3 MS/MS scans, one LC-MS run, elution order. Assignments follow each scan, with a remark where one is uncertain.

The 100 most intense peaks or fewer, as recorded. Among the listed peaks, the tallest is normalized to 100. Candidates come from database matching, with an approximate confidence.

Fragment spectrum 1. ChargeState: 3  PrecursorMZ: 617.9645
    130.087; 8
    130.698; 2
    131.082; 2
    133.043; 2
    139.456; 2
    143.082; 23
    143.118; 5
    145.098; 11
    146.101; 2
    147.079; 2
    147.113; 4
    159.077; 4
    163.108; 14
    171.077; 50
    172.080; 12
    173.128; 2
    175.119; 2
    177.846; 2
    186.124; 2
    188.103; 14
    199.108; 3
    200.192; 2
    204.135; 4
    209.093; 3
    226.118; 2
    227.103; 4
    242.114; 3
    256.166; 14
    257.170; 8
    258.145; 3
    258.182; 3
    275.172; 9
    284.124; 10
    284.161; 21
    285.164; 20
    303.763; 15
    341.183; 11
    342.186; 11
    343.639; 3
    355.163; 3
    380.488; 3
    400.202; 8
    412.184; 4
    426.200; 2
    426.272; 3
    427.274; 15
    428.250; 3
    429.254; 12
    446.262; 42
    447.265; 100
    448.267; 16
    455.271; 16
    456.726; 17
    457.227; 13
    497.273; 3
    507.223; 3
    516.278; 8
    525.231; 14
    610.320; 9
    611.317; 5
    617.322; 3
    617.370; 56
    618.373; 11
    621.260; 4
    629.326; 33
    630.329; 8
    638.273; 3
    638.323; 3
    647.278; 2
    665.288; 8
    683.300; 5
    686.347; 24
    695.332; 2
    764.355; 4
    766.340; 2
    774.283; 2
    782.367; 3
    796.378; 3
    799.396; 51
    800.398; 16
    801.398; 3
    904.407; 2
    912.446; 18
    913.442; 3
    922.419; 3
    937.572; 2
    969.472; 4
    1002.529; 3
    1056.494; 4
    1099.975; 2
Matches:
1. TGPP[Oxidation]GP[Oxidation]SGISGP[Oxidation]P[Oxidation]GP[Oxidation]P[Oxidation]GAAGK (leaning)
2. TGP[Oxidation]P[Oxidation]GPSGISGP[Oxidation]P[Oxidation]GP[Oxidation]P[Oxidation]GAAGK (doubtful)
Positional isomers that this scan does not fully resolve.
Peaks accounted for (first sequence):
147.113,y1
204.135,y2
275.172,y3
516.278,y6
629.326,y7
686.347,y8
799.396,y9
400.202,y9++
912.446,y10
456.726,y10++
969.472,y11
1056.494,y12
159.077,b2
426.200,b5
683.300,b8
796.378,b9
130.087,y1-NH3
186.124,y2-H2O
258.145,y3-NH3
782.367,y9-NH3
665.288,b8-H2O
131.082,a2
242.114,P[Oxidation]GA internal
284.124,P[Oxidation]GP[Oxidation] internal
355.163,P[Oxidation]P[Oxidation]GA internal
525.231,PP[Oxidation]GP[Oxidation]SG internal
457.227,y10++ iso1
630.329,y7 iso1
800.398,y9 iso1
801.398,y9 iso2
913.442,y10 iso1

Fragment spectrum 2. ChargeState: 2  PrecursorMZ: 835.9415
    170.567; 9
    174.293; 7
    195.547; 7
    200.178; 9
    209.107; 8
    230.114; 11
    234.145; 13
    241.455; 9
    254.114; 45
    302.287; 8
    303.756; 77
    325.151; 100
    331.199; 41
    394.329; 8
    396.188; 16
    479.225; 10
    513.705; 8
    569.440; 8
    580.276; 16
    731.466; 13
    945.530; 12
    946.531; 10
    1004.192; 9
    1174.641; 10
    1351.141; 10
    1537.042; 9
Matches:
1. VN[Ammonia-loss]GAATTQGVQTTKPSK (tentative)
Peaks accounted for:
234.145,y2
331.199,y3
945.530,y9
1174.641,y11
254.114,b3
325.151,b4
396.188,b5
479.225,b6-H2O
580.276,b7-H2O
230.114,TQ internal
946.531,y9 iso1

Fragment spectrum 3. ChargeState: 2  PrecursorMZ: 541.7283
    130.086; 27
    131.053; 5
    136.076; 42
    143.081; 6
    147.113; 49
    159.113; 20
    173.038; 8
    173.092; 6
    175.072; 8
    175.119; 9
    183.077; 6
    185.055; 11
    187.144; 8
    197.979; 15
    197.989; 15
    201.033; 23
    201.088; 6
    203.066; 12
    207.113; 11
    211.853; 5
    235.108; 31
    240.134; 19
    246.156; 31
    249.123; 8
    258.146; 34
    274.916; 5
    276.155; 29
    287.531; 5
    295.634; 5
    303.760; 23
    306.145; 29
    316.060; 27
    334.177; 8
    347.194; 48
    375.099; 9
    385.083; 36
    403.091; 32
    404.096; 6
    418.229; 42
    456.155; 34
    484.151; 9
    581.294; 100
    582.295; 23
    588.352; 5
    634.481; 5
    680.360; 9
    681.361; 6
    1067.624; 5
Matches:
1. C[Pyro-carbamidomethyl]GDSVYAAEK (leaning)
Peaks accounted for:
147.113,y1
276.155,y2
347.194,y3
418.229,y4
581.294,y5
680.360,y6
201.033,b2
316.060,b3
403.091,b4
130.086,y1-NH3
258.146,y2-H2O
385.083,b4-H2O
484.151,b5-H2O
173.038,a2
375.099,a4
143.081,AA internal
173.092,AE-CO internal
175.072,DS-CO internal
183.077,AE-H2O internal
185.055,DS-H2O internal
201.088,AE internal
203.066,DS internal
207.113,YA-CO internal
235.108,YA internal
306.145,YAA internal
334.177,VYA internal
136.076,imm. Y
404.096,b4 iso1
582.295,y5 iso1
681.361,y6 iso1

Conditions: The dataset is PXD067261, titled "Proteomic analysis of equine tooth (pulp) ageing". The sample under study is from Equus caballus. Label-free proteomics of horse cheek tooth dental pulp to characterise protein changes with ageing and dental disease. Teeth came from mature adult, old healthy and diseased (apical infection) horses, with old healthy teeth as age-matched controls for disease. Protease used: trypsin. The mass spectrometer was Q Exactive HF.